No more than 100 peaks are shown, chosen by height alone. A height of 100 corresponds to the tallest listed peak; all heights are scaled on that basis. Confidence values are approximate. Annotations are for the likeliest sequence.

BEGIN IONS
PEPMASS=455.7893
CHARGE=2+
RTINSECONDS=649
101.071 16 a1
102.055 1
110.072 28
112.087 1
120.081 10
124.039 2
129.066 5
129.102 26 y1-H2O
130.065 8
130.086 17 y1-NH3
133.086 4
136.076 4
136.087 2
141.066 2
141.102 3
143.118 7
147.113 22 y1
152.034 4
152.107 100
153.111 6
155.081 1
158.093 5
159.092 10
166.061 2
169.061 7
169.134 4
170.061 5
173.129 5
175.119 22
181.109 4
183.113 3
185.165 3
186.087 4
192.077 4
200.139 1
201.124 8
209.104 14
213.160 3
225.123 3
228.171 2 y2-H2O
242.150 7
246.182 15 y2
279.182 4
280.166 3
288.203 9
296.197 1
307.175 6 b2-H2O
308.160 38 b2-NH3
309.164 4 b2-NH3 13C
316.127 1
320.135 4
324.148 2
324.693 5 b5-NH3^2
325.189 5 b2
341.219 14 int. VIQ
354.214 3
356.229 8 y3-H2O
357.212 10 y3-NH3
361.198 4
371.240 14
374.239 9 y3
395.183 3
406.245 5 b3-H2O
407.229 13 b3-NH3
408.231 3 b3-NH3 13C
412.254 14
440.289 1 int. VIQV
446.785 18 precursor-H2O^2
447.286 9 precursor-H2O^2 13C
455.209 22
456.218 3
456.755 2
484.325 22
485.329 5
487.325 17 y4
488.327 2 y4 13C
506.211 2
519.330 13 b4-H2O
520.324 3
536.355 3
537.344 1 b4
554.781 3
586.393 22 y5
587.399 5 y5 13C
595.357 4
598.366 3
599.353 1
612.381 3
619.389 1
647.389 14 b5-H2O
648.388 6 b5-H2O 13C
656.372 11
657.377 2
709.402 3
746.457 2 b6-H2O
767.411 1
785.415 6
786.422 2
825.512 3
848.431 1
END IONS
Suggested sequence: QK(cr)VIQVK [firm, 99%]
Formula: C42H75N11O11
Calculated monoisotopic mass: 909.5648 Da
Error: -0.8 ppm
Explained intensity: 41%
Backbone bonds with an ion: 5 of 6
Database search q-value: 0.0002
From protein: Translation initiation factor IF-3 (infC, P0A709)
Protein positions: 88-94
Measured neutral mass: 909.564 Da

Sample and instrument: The sample analysed here came from Escherichia coli. Sample conditions: material: whole-cell protein; genotype: wild type; extract: crotonyl-lysine peptide enrichment. For digestion, trypsin was used. Instrument: Q Exactive, HCD.